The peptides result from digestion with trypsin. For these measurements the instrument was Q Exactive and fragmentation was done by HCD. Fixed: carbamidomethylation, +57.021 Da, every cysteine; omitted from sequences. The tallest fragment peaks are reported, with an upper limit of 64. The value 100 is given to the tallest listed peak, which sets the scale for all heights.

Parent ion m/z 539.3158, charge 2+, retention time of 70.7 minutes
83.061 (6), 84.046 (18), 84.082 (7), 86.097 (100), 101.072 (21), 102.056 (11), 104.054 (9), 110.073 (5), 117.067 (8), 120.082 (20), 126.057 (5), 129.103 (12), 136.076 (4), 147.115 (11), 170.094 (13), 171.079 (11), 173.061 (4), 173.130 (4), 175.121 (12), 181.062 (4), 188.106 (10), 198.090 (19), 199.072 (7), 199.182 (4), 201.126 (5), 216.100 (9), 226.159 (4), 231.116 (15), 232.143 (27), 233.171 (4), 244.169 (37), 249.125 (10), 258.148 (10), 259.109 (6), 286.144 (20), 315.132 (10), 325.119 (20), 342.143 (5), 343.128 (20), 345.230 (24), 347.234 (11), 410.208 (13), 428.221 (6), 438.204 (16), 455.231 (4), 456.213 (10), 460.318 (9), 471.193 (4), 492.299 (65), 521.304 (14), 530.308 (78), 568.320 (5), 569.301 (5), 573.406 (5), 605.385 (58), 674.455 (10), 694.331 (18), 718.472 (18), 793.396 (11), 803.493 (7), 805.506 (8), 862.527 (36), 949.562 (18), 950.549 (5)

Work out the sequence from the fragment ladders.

The 2+ precursor at m/z 539.3158 corresponds to a neutral mass of 1076.617 Da.

y ladder from the C-terminus, baseline water + proton = 19.018:
y1 175.121: +156.103 = R
y2 232.143: +57.022 = G
y3 345.230: +113.087 = L/I
y4 492.299: +147.069 = F
y5 605.385: +113.086 = L/I
y6 718.472: +113.087 = L/I
y7 805.506: +87.034 = S
y8 862.527: +57.021 = G
y9 949.562: +87.035 = S
Subtracting the last y ion from MH+: 128.06 = Q

Record: peptide QSGSLLFIGR, matched; mass 1076.598 Da, calculated. The steps do not tell L from I, so the letters chosen there are not shown by the ladders.

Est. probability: 99%
Assigned peaks: 175.121 y1+; 232.143 y2+; 345.230 y3+; 492.299 y4+; 605.385 y5+; 718.472 y6+; 805.506 y7+; 862.527 y8+; 949.562 y9+; 216.100 b2+; 198.090 b2-H2O+; 199.072 b2-NH3+; 342.143 b4-H2O+; 343.128 b4-NH3+; 455.231 b5-H2O+; 456.213 b5-NH3+; 568.320 b6-H2O+; 569.301 b6-NH3+; 101.072 a1+; 188.106 a2+; 530.308 parent-H2O++; 173.130 int(SL-CO); 201.126 int(SL); 258.148 int(GSL); 84.046 imm(Q-NH3); 86.097 imm(L/I); 120.082 imm(F)